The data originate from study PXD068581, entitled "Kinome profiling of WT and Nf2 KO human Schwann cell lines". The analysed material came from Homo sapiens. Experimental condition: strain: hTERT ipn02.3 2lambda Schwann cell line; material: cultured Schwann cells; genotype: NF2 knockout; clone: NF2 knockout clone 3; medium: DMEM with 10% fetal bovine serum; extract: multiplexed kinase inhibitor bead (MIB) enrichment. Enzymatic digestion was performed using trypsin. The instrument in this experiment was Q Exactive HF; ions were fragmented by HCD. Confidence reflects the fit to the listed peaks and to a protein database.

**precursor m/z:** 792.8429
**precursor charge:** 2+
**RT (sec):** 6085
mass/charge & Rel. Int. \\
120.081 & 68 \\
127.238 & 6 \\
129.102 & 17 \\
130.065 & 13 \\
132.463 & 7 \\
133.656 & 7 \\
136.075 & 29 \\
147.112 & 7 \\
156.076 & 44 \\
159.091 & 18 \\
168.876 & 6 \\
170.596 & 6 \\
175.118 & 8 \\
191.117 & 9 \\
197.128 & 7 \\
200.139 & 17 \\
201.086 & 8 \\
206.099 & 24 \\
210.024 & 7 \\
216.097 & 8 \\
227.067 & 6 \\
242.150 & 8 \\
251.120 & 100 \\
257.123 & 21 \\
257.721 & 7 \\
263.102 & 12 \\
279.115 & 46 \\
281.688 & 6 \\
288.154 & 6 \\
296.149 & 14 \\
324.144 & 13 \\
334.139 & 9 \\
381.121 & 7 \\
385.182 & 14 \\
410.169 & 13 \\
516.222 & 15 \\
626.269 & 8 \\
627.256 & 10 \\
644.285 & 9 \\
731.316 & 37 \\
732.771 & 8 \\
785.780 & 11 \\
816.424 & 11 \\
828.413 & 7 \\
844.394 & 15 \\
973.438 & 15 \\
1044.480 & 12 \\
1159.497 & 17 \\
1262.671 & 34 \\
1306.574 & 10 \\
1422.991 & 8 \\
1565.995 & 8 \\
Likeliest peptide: MFFDAELSQMQTH, near certain, 99%
Elemental formula: C69H101N17O22S2
Monoisotopic mass: 1583.6748 Da
Precursor mass error: -2.3 ppm
Intensity explained: 59%
Bond coverage: 11 of 12
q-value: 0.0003
Source protein: Keratin, type II cytoskeletal 5 (KRT5, P13647)
Location: 305-317
Taxon: Homo sapiens
Observed mass: 1583.671 Da
Order taken from the database: M1-F2
Peaks accounted for: 156.076 (y(1)), 257.123 (y(2)), 385.182 (y(3)), 516.222 (y(4)), 644.285 (y(5)), 731.316 (y(6)), 844.394 (y(7)), 973.438 (y(8)), 1044.480 (y(9)), 1159.497 (y(10)), 1306.574 (y(11)), 279.115 (b(2)), 626.269 (y(5)-18), 627.256 (y(5)-17), 251.120 (a(2)), 201.086 (int(AE)), 216.097 (int(SQ)), 263.102 (int(FD)), 334.139 (int(FDA)), 410.169 (int(FFD)), 120.081 (imm(F))